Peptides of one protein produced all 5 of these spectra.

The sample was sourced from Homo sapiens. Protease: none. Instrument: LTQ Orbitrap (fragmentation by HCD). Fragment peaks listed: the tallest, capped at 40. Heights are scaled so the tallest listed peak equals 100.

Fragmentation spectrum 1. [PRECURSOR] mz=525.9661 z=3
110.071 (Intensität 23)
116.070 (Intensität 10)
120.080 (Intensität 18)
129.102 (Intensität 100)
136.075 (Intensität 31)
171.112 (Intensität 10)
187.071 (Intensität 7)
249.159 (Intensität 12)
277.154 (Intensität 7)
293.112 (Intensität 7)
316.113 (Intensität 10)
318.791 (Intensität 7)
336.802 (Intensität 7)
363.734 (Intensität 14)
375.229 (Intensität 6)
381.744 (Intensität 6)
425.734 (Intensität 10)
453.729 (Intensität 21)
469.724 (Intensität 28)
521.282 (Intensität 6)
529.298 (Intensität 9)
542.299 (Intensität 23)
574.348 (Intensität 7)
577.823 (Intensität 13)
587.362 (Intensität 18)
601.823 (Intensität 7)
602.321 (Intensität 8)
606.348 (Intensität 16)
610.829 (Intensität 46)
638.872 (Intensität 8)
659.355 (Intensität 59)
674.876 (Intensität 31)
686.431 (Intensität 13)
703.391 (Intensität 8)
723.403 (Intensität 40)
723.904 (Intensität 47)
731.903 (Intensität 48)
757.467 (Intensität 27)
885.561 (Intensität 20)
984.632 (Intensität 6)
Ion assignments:
ion	m/z
y5	587.36
y6	686.43
y7	757.47
y8	885.56
y9	984.63
y10^2	574.35
y11^2	638.87
y12^2	703.39
y13^2	731.90
b2	171.11
y1-18	129.10
int. GEE	316.11
immonium Y	136.08
Peptide candidates:
1) LGEEYVKAVGNLRK | 99%

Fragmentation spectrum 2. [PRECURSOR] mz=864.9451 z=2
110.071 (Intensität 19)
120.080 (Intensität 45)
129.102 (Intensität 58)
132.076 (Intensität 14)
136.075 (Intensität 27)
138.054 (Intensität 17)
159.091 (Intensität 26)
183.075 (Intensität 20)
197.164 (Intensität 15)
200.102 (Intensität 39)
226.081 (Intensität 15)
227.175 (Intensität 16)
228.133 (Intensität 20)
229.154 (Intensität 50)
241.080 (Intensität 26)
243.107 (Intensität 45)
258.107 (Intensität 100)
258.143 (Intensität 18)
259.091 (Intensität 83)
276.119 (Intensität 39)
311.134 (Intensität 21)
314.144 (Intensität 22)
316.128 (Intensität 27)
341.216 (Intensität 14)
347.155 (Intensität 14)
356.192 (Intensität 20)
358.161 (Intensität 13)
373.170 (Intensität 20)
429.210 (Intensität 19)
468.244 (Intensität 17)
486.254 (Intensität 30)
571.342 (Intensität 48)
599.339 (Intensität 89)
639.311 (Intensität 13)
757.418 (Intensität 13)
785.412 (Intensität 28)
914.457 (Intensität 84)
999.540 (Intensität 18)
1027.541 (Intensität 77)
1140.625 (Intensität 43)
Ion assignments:
ion	m/z
y2	276.12
y3	347.16
b2	258.14
b3	373.17
b4	486.25
b5	599.34
b6	785.41
b7	914.46
b8	1027.54
b9	1140.63
y2-18	258.11
y2-17	259.09
b4-18	468.24
a5	571.34
a6	757.42
a8	999.54
int. QA	200.10
int. LI	227.18
int. LN	228.13
int. NQ	243.11
int. NQA	314.14
int. WE	316.13
int. LLN	341.22
int. LNQ	356.19
int. EDL	358.16
int. IWE	429.21
immonium W	159.09
Peptide candidates:
1) KEDLIWELLNQAQE | 99%

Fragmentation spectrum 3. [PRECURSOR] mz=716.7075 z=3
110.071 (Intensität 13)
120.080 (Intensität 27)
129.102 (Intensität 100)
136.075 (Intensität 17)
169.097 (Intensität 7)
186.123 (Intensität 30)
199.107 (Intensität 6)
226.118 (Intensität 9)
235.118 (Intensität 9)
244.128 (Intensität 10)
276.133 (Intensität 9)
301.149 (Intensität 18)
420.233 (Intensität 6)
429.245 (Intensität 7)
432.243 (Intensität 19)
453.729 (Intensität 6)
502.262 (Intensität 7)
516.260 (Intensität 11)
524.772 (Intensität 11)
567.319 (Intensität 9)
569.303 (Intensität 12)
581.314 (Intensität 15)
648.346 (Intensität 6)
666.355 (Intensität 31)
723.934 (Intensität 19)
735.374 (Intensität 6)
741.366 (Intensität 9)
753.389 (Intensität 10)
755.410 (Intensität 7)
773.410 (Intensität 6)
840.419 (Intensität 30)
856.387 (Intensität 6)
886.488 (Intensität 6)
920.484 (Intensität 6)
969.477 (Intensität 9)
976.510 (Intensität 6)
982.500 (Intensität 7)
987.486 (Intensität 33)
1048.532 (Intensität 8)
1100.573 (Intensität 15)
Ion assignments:
ion	m/z
y4	432.24
y5	569.30
y6	666.36
y7	753.39
y8	840.42
y9	987.49
y10	1100.57
b2	186.12
b3	301.15
b4	429.25
b7	773.41
b8	920.48
b9	1048.53
b9^2	524.77
b10^2	581.31
y6-18	648.35
y7-18	735.37
y9-18	969.48
b2-17	169.10
b7-18	755.41
b9-17^2	516.26
int. PH	235.12
int. KD	244.13
int. FQ	276.13
int. PHGK	420.23
immonium H	110.07
immonium F	120.08
Peptide candidates:
1) GKDKSKEFQLFSSPHGKDL | 99%

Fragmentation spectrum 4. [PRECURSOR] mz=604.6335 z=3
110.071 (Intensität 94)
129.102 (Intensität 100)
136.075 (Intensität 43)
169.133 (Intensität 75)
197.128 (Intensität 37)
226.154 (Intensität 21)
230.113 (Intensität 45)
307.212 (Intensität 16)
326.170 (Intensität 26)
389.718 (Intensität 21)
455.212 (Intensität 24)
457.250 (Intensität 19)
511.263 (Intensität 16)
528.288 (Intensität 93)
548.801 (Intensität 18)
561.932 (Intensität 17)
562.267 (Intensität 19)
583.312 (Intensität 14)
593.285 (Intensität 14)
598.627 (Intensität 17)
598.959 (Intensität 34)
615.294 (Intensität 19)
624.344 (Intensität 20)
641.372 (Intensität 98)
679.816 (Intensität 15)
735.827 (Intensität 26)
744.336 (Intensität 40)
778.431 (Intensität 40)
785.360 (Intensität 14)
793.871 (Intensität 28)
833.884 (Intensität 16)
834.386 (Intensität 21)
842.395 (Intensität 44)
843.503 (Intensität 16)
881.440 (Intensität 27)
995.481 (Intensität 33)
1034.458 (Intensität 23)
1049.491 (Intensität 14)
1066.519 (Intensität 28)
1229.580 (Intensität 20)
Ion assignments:
ion	m/z
y2	230.11
y4	457.25
y5	528.29
y6	641.37
y7	778.43
y7^2	389.72
y8	881.44
y9	995.48
y10	1066.52
y11	1229.58
y11^2	615.29
y12^2	679.82
y13^2	744.34
y14^2	793.87
y15^2	842.40
y15^3	561.93
b2	226.15
b5	583.31
b9	1034.46
y5-17	511.26
y6-17	624.34
y10-17	1049.49
y13-17^2	735.83
y14-17^2	785.36
y15-17^2	833.88
b3-18	307.21
precursor-18^3	598.63
precursor-17^3	598.96
int. PV-28	169.13
int. PV	197.13
int. PVE	326.17
int. PVEE	455.21
immonium H	110.07
immonium Y	136.08
y15^3 M+1	562.27
y15-17^2 M+1	834.39
Peptide candidates:
1) KPVEEYANCHLARAPN | 99%

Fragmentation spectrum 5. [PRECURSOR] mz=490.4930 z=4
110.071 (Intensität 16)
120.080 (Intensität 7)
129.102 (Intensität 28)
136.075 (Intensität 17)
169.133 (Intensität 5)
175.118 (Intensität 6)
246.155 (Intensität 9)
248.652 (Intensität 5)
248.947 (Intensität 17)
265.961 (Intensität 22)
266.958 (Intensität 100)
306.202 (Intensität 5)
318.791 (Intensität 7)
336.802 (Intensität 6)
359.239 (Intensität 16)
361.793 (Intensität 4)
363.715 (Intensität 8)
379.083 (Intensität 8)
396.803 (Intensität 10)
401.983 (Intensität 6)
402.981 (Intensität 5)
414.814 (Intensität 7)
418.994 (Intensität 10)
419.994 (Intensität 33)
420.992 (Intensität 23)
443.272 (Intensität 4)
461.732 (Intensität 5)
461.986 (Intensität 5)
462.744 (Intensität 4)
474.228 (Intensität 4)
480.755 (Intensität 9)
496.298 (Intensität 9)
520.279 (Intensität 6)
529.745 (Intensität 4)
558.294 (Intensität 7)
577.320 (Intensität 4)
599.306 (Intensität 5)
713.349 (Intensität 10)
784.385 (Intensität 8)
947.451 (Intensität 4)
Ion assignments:
ion	m/z
y1	175.12
y2	246.16
y3	359.24
y4	496.30
y4^2	248.65
y5	599.31
y6	713.35
y7	784.39
y8	947.45
y8^2	474.23
y16^4	461.73
b5	558.29
y9-18^2	529.75
int. GTRK	443.27
immonium H	110.07
immonium Y	136.08
y16^4 M+1	461.99
Peptide candidates:
1) DGTRKPVEEYANCHLAR | 99%

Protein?
Serotransferrin (TF, P02787).

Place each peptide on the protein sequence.
KEDLIWELLNQAQE (278-291), GKDKSKEFQLFSSPHGKDL (294-312), DGTRKPVEEYANCHLAR (584-600), KPVEEYANCHLARAPN (588-603), LGEEYVKAVGNLRK (670-683).

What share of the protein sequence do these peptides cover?
Sequence coverage is 10% (67 of 698 residues).